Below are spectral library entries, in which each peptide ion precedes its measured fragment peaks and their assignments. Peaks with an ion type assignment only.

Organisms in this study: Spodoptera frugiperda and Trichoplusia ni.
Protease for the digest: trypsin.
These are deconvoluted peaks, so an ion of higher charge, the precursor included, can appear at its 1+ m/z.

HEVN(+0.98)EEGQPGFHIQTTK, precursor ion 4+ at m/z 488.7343
Ion at 129.102, int. 7.2 [y1-H2O]; Ion at 130.087, int. 2.1 [y1-NH3]; Ion at 147.113, int. 7.9 [y1]; Ion at 155.081, int. 2.7 [internal-PG]; Ion at 186.088, int. 8.5 [internal-GQ];
Ion at 239.115, int. 3.1 [a2]; Ion at 267.109, int. 14.8 [b2]; Ion at 343.523, int. 2.7 [y9+++]; Ion at 348.167, int. 7.3 [b3-H2O]; Ion at 349.211, int. 2.1 [y3];
Ion at 364.208, int. 4.2 [y6++]; Ion at 366.177, int. 7.4 [b3]; Ion at 481.203, int. 18.7 [b4]; Ion at 590.347, int. 3.7 [y5]; Ion at 607.320, int. 2.4 [y11++];
Ion at 610.246, int. 21.8 [b5]; Ion at 663.324, int. 2.2 [y12-NH3++]; Ion at 727.415, int. 7.3 [y6]; Ion at 739.288, int. 9.4 [b6]; Ion at 931.498, int. 14.5 [y8];
Ion at 1028.553, int. 100.0 [y9]; Ion at 1139.586, int. 6.5 [y10-NH3]
Confidence in the match: 99%

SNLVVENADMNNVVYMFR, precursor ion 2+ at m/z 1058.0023
Ion at 120.081, int. 21.0 [immonium F]; Ion at 175.119, int. 40.9 [y1]; Ion at 202.082, int. 80.0 [b2]; Ion at 315.167, int. 82.2 [b3]; Ion at 322.188, int. 7.9 [y2];
Ion at 414.235, int. 33.9 [b4]; Ion at 453.229, int. 8.9 [y3]; Ion at 616.294, int. 31.1 [y4]; Ion at 715.357, int. 25.3 [y5]; Ion at 1042.509, int. 8.3 [y8];
Ion at 1288.584, int. 61.2 [y10]; Ion at 1359.618, int. 10.9 [y11]; Ion at 1584.697, int. 26.5 [y13-H2O]; Ion at 1602.702, int. 41.7 [y13]; Ion at 1701.774, int. 100.0 [y14]
Confidence in the match: 99%

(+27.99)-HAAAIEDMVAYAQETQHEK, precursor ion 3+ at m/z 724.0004
Ion at 136.076, int. 53.8 [immonium Y]; Ion at 138.583, int. 10.0 [y2++]; Ion at 166.060, int. 14.1 [b1]; Ion at 237.097, int. 18.7 [b2]; Ion at 308.135, int. 16.5 [b3];
Ion at 379.172, int. 52.5 [b4]; Ion at 413.212, int. 25.2 [y3]; Ion at 718.324, int. 15.2 [parent-NH3+++]; Ion at 736.324, int. 100.0 [b7]; Ion at 771.366, int. 27.6 [y6];
Ion at 867.367, int. 80.9 [b8]; Ion at 899.416, int. 18.0 [y7]; Ion at 970.468, int. 51.8 [y8]; Ion at 1133.533, int. 45.4 [y9]; Ion at 1204.545, int. 68.1 [y10]
Confidence in the match: 90%

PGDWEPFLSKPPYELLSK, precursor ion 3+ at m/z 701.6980
Ion at 120.081, int. 3.2 [immonium F]; Ion at 127.086, int. 1.7 [a2]; Ion at 129.102, int. 19.4 [y1-H2O]; Ion at 130.087, int. 1.4 [y1-NH3]; Ion at 136.076, int. 1.9 [immonium Y];
Ion at 147.113, int. 5.4 [y1]; Ion at 155.081, int. 3.1 [b2]; Ion at 159.091, int. 4.8 [immonium W]; Ion at 201.124, int. 1.8 [internal-LS]; Ion at 216.135, int. 9.3 [y2-H2O];
Ion at 217.134, int. 5.9 [internal-PF-CO]; Ion at 234.145, int. 10.3 [y2]; Ion at 245.128, int. 7.3 [internal-PF]; Ion at 270.109, int. 16.9 [b3]; Ion at 358.214, int. 2.6 [internal-PFL];
Ion at 425.239, int. 2.2 [y7++]; Ion at 428.193, int. 6.6 [a4]; Ion at 445.247, int. 1.9 [internal-PFLS]; Ion at 456.188, int. 3.0 [b4]; Ion at 557.235, int. 2.1 [a5];
Ion at 573.340, int. 3.2 [internal-PFLSK]; Ion at 585.230, int. 22.5 [b5]; Ion at 600.305, int. 6.4 [internal-PPYEL]; Ion at 713.388, int. 9.1 [internal-PPYELL]; Ion at 829.352, int. 2.9 [b7];
Ion at 849.476, int. 15.5 [y7]; Ion at 928.521, int. 4.5 [y8-H2O]; Ion at 946.525, int. 100.0 [y8]; Ion at 1029.467, int. 2.9 [b9]; Ion at 1074.619, int. 3.1 [y9];
Ion at 1161.645, int. 13.5 [y10]; Ion at 1518.865, int. 15.1 [y13]
Confidence in the match: 99%